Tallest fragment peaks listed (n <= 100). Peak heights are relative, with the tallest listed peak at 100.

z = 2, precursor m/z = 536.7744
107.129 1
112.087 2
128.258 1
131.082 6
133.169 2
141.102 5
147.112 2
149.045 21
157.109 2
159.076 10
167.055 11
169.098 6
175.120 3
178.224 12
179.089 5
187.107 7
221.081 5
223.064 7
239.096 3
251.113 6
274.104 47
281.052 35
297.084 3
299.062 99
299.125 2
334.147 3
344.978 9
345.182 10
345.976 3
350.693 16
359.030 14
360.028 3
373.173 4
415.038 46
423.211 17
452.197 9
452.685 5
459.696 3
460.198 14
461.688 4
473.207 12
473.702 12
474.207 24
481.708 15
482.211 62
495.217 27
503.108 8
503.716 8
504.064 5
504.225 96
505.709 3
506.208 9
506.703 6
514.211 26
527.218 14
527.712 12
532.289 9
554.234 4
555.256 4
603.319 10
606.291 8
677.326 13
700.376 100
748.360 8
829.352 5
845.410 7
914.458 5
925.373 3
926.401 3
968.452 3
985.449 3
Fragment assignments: 700.376 (y8); 274.104 (b3); 350.693 (y8^2); 159.076 (b2); 603.319 (y7); 532.289 (y6); 131.082 (a2); 914.458 (y10); 373.173 (b4); 175.120 (y1); 157.109 (y1-H2O); 112.087 (R-NH3 immonium)
Peptide: SADVPAGASAAR (0.99)
Explained intensity: 22% | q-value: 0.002 | Peptide ends: one end was not made by the enzyme | Residues the ladder does not order: S1-A2, G7-A11

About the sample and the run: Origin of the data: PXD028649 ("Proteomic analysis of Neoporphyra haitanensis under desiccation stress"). The specimen is from Pyropia haitanensis. Conditions of this sample: material: thalli; treatment: desiccation to 5% relative water content. The digesting enzyme was trypsin. Acquisition details: instrument Orbitrap Fusion Lumos, fragmentation HCD.